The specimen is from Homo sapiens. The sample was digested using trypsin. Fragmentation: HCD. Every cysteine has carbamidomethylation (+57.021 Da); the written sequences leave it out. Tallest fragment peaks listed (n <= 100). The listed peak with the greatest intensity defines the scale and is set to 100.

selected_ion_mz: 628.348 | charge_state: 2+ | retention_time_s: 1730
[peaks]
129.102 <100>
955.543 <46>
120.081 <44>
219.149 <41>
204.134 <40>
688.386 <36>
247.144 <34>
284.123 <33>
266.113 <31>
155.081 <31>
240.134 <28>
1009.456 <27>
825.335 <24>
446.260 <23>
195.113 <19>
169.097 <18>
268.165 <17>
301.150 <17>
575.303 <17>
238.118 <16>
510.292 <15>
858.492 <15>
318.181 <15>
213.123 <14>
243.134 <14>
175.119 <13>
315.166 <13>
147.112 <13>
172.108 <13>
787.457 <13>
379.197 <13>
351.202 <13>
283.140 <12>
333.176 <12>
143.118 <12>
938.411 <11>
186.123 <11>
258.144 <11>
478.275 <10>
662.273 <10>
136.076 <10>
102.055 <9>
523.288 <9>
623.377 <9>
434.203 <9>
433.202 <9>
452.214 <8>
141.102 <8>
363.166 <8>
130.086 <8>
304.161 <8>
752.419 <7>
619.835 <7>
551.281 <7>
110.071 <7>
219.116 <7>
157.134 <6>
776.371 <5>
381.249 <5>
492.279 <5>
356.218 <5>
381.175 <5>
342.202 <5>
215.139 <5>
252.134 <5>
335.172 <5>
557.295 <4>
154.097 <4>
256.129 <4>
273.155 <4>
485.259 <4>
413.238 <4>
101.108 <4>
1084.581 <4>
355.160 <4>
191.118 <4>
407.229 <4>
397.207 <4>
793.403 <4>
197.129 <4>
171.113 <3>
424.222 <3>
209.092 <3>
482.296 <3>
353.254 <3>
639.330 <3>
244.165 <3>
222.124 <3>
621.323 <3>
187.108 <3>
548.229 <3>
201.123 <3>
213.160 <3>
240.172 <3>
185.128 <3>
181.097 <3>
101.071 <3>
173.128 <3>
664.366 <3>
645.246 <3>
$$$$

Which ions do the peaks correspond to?
147.112	y1
204.134	y2
333.176	y3
446.260	y4
575.303	y5
688.386	y6
787.457	y7
858.492	y8
955.543	y9
478.275	y9++
1084.581	y10
172.108	b1
301.150	b2
129.102	y1-H2O
130.086	y1-NH3
186.123	y2-H2O
187.108	y2-NH3
315.166	y3-H2O
557.295	y5-H2O
283.140	b2-H2O
284.123	b2-NH3
381.175	b3-NH3
452.214	b4-NH3
551.281	b5-NH3
664.366	b6-NH3
793.403	b7-NH3
397.207	b7-NH3++
273.155	a2
619.835	precursor-NH3++
268.165	internal PAV
342.202	internal VLE
356.218	internal LEL
381.249	internal PAVL
413.238	internal AVLE
485.259	internal LELE
510.292	internal PAVLE
623.377	internal PAVLEL
101.108	imm. K
102.055	imm. E

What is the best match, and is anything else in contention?
[+43.0058]-KEPAVLELEGK
Match probability: 99%